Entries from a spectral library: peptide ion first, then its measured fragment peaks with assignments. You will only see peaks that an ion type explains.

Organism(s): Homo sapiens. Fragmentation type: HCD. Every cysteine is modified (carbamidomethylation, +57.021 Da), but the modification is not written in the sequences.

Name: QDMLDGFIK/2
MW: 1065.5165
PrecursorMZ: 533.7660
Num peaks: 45
84.045 19 Q-NH3 immonium
84.081 13 K-NH3 immonium
86.097 100 L/I immonium
88.040 1 D immonium
101.071 17 a1+
104.053 42 M immonium
120.081 24 F immonium
129.102 17 y1-H2O+
130.086 25 y1-NH3+
147.113 36 y1+
177.102 1 internal-GF-CO
201.123 3 internal-LD-CO
205.097 2 internal-GF
216.097 4 a2+
219.079 2 internal-DM-CO
226.082 11 b2-H2O+
227.065 9 b2-NH3+
229.117 1 internal-LD
242.185 3 y2-H2O+
244.092 12 b2+
247.074 2 internal-DM
260.196 22 y2+
286.140 3 internal-LDG
320.123 18 internal-DGF
357.121 6 b3-H2O+
358.106 10 b3-NH3+
360.159 3 internal-DML
375.131 3 b3+
407.264 4 y3+
433.208 7 internal-LDGF
464.286 31 y4+
470.206 4 b4-H2O+
471.191 4 b4-NH3+
524.760 34 precursor-H2O++
561.305 1 y5-H2O+
579.313 46 y5+
585.232 9 b5-H2O+
586.221 1 b5-NH3+
642.253 10 b6-H2O+
643.241 3 b6-NH3+
692.396 27 y6+
789.323 17 b7-H2O+
823.438 18 y7+
902.401 3 b8-H2O+
938.464 7 y8+
Conf.: very strong